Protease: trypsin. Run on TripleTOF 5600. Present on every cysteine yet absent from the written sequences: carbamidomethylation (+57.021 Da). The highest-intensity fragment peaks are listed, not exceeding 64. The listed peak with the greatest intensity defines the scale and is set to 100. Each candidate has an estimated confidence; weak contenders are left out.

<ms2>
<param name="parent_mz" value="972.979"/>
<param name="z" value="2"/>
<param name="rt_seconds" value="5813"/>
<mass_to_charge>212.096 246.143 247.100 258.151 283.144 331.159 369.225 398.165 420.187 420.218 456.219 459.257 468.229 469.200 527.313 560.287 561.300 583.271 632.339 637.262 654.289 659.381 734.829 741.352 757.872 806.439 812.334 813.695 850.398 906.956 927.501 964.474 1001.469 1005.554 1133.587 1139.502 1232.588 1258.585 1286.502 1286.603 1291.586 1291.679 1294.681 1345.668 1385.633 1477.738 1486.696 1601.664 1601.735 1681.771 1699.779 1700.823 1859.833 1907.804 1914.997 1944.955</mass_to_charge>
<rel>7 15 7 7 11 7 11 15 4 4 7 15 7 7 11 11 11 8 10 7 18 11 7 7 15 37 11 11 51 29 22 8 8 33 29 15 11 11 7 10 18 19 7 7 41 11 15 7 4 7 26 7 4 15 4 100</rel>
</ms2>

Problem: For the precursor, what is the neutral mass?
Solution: The neutral mass is 1943.943 Da, from (m/z − 1.00728) × 2.

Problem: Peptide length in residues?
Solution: A total of 19 residues.

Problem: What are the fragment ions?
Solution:
246.14  y2 +IN
459.26  y4 +NV
659.38  y6 +VT
806.44  y7 +F
1005.55  y9 +QA
1133.59  y10 +Q
1291.68  y12 +SA
1477.74  y14 +DA
283.14  b3 +ANP
468.23  b5 +NA
654.29  b7 +DA
1139.50  b12
1385.63  b14 +FV
1486.70  b15 +T
1699.78  b17 +NV
1345.67  y13-NH3
637.26  b7-NH3
1681.77  b17-H2O
964.47  precursor-NH3++
1944.96  precursor
398.17  internal-PNAD

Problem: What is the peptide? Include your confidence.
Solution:
#1 ANPNADASAQQAFVTNVIN (0.99)

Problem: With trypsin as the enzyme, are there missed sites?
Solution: None.